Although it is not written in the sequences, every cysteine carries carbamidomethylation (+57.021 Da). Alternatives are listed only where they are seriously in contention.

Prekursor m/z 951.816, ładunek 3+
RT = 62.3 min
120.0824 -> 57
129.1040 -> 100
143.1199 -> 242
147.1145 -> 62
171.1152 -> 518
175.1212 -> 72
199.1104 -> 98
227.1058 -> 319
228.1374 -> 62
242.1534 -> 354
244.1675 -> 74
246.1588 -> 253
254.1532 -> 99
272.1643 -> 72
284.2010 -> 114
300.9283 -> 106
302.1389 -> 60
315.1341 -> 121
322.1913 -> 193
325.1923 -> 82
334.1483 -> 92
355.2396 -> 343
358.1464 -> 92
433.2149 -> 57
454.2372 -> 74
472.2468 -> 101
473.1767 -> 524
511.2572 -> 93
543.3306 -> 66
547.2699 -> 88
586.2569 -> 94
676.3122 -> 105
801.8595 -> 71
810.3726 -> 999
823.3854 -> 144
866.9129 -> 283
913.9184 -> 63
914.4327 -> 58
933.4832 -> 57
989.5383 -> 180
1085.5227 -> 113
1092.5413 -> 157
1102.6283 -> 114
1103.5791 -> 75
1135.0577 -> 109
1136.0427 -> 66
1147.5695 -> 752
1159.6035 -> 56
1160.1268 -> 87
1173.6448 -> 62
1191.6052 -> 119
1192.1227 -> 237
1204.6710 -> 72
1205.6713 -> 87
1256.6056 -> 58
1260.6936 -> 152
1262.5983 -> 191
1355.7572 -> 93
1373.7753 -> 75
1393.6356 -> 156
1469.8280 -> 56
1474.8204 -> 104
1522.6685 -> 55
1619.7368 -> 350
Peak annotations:
y1+	175.12
y2+	322.19
y8+	1092.54
y14++	913.92
y17++	1085.52
y18++	1135.06
b2+	171.12
b3+	272.16
b5+	472.25
b3-H2O+	254.15
b4-H2O+	325.19
b5-H2O+	454.24
a2+	143.12
a3+	244.17
immonium F	120.08
Call: GLTAEIVTEISNM(+15.99)KEEPQWMLDFR
Confidence in the match: 0.90
Other contenders: n/a
Modifications: oxidation on M13; Formula: C125H197N31O41S2; Calculated monoisotopic mass: 2852.3725 Da; Matched intensity: 20%; Protein: Fe-S cluster assembly protein SufB (sufB, A0A1D2KL64); Precursor neutral mass: 2852.426 Da; Residues the ladder does not order: G1-L2, A4-E5, T8-I10, S11-E16, P17-D22
Probable co-eluting peptide: AVLPEMDPNLFEWDAR [z=2] - y2+ 246.16, b3+ 284.20, y4+ 547.27, y5+ 676.31, y6+ 823.39, y9+ 1147.57, y10+ 1262.60, y11+ 1393.64, y13+ 1619.74

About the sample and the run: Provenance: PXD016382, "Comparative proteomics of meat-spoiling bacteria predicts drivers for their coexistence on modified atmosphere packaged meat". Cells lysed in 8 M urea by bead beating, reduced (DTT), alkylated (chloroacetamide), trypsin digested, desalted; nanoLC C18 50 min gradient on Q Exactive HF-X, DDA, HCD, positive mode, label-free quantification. The sample: material: bacterial cells; medium: meat simulation medium; time: exponential growth phase. Peptides were generated by digestion with trypsin. Instrument: Q Exactive HF-X, HCD.